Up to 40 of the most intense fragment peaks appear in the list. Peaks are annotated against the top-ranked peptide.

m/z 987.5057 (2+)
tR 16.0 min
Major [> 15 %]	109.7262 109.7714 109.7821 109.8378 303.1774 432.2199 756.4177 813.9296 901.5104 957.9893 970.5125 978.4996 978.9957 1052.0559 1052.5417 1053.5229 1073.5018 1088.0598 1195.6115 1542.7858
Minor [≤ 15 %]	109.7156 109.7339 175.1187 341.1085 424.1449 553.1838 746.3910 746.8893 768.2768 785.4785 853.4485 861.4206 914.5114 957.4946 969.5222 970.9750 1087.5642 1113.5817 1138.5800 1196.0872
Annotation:
175.12,y1
303.18,y3
432.22,y4
756.42,y13++
813.93,y14++
861.42,b7
901.51,y8
978.50,p-H2O++
979.00,p-NH3++
1073.50,b9
1113.58,y10
1542.79,b13
Ranking:
- FAEDKNRPDLKLDEAGR [90%]
Mods: none; Elemental formula: C84H136N26O29; Share of listed intensity explained: 45%; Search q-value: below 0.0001; From protein: L-fucose isomerase (fucI, B2UN39); Protein's organism: Akkermansia muciniphila; Residues whose order the peaks leave open: F1-E3, K5-R7, P8-D9, L10-D13, A15-G16

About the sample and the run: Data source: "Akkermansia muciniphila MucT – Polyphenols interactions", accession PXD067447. The sample was sourced from Akkermansia muciniphila ATCC BAA-835. Experimental condition: strain: MucT (ATCC BAA-835); material: cells; medium: basal medium; treatment: vehicle control; time: 21 h. Protein digestion was performed with trypsin. The mass spectrometer used was Orbitrap Exploris 480, with HCD as the fragmentation method.